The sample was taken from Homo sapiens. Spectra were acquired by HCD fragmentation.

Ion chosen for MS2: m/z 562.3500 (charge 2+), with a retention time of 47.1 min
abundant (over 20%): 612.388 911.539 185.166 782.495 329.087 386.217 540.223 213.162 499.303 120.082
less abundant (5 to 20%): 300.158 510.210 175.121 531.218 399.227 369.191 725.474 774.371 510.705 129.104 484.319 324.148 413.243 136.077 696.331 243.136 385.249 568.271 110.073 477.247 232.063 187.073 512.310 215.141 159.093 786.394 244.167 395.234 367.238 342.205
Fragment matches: 175.121 [y1]; 185.166 [a2]; 187.073 [int(EG)]; 213.162 [b2]; 215.141 [int(LE-CO)]; 243.136 [int(LE)]; 300.158 [int(LEG)]; 342.205 [b3]; 369.191 [y3-NH3]; 386.217 [y3]; 399.227 [b4]; 413.243 [int(LEGI)]; 484.319 [a5]; 499.303 [y4]; 512.310 [b5]; 612.388 [y5]; 725.474 [y6]; 782.495 [y7]; 911.539 [y8]
Putative IDs: {"VLEGIIIPNR": "very high"}
Mods: none | Calculated mass: 1122.6761 Da | Precursor error: +8.3 ppm | Bond coverage: 7 of 9 | Organism: Homo sapiens | Measured neutral mass: 1122.685 Da | Order taken from the database: V1-L2, P8-N9